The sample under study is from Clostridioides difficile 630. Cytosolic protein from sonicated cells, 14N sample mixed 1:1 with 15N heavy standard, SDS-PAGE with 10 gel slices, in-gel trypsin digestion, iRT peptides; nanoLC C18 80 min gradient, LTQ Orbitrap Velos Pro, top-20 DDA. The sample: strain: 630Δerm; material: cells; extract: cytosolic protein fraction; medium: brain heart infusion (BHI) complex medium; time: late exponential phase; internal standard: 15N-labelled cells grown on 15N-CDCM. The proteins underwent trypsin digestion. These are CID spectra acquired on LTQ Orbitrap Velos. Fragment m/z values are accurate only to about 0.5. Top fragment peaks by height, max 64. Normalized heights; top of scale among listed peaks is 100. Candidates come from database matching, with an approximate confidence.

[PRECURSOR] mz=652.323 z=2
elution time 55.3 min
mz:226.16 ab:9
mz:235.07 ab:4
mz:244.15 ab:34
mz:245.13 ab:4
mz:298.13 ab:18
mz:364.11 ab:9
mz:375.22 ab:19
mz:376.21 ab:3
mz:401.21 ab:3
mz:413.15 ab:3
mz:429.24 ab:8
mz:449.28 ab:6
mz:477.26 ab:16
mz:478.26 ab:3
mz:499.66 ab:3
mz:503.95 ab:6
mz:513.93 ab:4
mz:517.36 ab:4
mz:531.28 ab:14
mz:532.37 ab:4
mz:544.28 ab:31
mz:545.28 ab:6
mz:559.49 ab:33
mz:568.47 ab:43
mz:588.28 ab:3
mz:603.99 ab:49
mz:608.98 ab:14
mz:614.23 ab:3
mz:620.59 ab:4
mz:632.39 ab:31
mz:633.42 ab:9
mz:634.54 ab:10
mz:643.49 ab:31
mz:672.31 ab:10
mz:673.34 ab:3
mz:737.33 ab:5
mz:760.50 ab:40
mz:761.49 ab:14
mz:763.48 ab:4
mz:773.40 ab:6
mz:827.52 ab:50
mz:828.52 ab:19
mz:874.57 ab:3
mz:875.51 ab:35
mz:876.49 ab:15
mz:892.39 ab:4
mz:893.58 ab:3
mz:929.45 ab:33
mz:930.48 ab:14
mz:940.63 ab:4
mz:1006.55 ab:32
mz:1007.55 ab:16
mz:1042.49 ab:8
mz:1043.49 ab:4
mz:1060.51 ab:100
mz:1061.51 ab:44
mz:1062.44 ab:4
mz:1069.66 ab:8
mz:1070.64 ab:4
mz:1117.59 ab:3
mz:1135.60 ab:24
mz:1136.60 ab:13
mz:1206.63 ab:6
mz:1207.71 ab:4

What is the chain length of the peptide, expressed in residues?
12 residues.

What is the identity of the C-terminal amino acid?
The residue is lysine (K).

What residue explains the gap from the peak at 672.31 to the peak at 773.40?
That is a gap of 101.09, so it matches threonine (T) (residue mass 101.05).

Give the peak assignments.
mz,ion
244.15,y2 +PK
375.22,y3 +M
531.28,y5 +GV
632.39,y6 +T
760.50,y7 +K
875.51,y8 +D
1006.55,y9 +M
503.95,y9²⁺
1135.60,y10 +E
568.47,y10²⁺
1206.63,y11 +A
603.99,y11²⁺
298.13,b3 +PAE
429.24,b4 +M
544.28,b5 +D
672.31,b6 +K
773.40,b7 +T
929.45,b9 +GV
1060.51,b10 +M
226.16,y2-H2O
1117.59,y10-H2O
1042.49,b10-H2O
401.21,a4
643.49,p-H2O²⁺
376.21,y3 M+1
532.37,y5 M+1
545.28,b5 M+1
633.42,y6 M+1
673.34,b6 M+1
761.49,y7 M+1
876.49,y8 M+1
930.48,b9 M+1
1007.55,y9 M+1
1061.51,b10 M+1
1136.60,y10 M+1
1207.71,y11 M+1

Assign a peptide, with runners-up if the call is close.
PAEMDKTGVMPK (confidence 0.99)

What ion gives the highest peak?
You are looking at b10 at m/z 1060.51, which corresponds to the first 10 residues (PAEMDKTGVM), charge 1+.

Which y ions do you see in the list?
y2, y3, y5, y6, y7, y8, y9, y10 and y11.